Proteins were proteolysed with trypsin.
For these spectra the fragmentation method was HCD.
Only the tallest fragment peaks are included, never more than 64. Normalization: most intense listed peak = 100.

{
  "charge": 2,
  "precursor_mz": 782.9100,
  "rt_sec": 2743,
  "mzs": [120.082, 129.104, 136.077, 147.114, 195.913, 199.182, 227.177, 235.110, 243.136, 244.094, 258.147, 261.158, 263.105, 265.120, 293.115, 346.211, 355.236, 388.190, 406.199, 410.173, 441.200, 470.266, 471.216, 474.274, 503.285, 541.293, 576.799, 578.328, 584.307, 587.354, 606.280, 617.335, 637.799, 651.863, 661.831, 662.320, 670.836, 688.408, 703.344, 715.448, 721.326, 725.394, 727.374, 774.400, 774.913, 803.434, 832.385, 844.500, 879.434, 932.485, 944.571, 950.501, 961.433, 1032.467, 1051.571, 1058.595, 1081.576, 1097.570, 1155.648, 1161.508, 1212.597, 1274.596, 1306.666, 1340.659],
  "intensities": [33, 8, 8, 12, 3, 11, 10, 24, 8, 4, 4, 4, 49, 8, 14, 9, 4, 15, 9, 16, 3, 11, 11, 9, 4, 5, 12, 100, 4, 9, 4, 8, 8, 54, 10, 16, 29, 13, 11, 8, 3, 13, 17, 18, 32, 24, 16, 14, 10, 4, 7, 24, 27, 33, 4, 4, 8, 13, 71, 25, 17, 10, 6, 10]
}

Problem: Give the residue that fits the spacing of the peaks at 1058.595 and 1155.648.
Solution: The separation is 97.053, consistent with proline (P) at residue mass 97.053.

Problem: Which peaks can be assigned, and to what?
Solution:
147.114,y1 +K
346.211,y3 +AQ
474.274,y4 +Q
587.354,y5 +L
715.448,y6 +K
844.500,y7 +E
1058.595,y9 +DV
1155.648,y10 +P
578.328,y10²⁺
651.863,y11²⁺ +F
725.394,y12²⁺ +F
263.105,b2 +DF
410.173,b3 +F
721.326,b6 +PDV
129.104,y1-H2O
258.147,y2-NH3
961.433,b8-NH3
235.110,a2
774.400,precursor-NH3²⁺
441.200,internal-PDVE
120.082,imm F

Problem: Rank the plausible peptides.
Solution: DFFPDVEKLQAQK [0.99]

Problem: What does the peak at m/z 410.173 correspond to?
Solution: m/z 410.173 is labelled b3, which refers to the first 3 residues (DFF), charge 1+.

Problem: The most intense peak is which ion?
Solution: m/z: 578.328 | Ion: y10²⁺ | Description: the last 10 residues (PDVEKLQAQK), charge 2+

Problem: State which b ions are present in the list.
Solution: b2, b3 and b6.

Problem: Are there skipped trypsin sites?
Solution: Yes, 1: after K8.